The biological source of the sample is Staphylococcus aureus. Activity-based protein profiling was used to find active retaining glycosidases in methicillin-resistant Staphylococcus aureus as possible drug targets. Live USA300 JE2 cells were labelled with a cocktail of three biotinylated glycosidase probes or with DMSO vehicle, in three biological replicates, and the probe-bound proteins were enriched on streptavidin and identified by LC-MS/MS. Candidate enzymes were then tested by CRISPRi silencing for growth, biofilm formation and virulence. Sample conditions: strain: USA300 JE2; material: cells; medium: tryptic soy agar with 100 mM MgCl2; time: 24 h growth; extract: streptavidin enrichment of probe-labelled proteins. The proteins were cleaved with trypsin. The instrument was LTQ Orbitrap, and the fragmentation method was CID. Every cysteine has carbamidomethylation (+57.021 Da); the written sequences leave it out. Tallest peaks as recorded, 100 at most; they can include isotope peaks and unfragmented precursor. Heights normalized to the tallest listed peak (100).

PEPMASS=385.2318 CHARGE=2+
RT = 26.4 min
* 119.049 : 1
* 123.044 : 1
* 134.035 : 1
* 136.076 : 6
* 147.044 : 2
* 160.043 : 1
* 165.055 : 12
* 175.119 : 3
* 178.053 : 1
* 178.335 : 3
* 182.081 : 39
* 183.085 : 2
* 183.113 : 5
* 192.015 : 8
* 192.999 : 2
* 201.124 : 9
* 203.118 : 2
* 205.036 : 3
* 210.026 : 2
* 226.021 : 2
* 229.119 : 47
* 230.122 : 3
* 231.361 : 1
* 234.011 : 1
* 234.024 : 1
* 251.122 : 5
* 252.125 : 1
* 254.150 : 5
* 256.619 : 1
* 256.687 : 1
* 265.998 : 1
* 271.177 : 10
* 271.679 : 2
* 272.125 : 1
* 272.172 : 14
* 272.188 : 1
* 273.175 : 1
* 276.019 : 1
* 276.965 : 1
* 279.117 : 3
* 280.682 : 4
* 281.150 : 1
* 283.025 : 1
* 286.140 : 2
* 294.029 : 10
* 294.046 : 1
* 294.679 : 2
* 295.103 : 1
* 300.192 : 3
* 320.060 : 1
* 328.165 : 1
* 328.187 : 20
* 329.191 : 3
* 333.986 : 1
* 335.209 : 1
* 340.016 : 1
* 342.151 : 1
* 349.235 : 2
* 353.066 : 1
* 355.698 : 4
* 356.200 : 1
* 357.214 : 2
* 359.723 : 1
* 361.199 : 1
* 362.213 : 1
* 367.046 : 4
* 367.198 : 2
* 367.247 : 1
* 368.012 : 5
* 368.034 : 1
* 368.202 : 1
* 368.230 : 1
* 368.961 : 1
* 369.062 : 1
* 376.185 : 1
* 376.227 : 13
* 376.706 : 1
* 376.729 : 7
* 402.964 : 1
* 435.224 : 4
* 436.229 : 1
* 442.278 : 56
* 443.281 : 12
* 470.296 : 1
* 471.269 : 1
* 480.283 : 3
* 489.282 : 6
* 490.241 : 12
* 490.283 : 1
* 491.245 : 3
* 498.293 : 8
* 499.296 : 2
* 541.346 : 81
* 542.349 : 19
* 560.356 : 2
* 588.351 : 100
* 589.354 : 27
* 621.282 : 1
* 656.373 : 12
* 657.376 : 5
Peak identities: y1 = 175.119, y2 = 272.172, y4 = 442.278, y5 = 541.346, y5++ = 271.177, y6 = 656.373, b2 = 229.119, b3 = 328.187, b5 = 498.293, y3-H2O = 367.247, y3-NH3 = 368.230, b4-H2O = 367.198, b5-H2O = 480.283, a2 = 201.124, a3 = 300.192, a5 = 470.296, parent-H2O++ = 376.227, internal DVG = 272.125, b2 isotope = 230.122, y5++ isotope = 271.679, y2 isotope = 273.175, b3 isotope = 329.191, parent-H2O++ isotope = 376.729, y4 isotope = 443.281, b5 isotope = 499.296, y5 isotope = 542.349, y6 isotope = 657.376
Proposed peptides:
* IDVGLPR (0.99)
Modifications: none
Share of listed intensity explained: 50%
Backbone bonds with an ion: 5 of 6
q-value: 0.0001
From protein: Conserved virulence factor B (cvfB, Q99U93)
Location: 94-100
Protein's organism: Staphylococcus aureus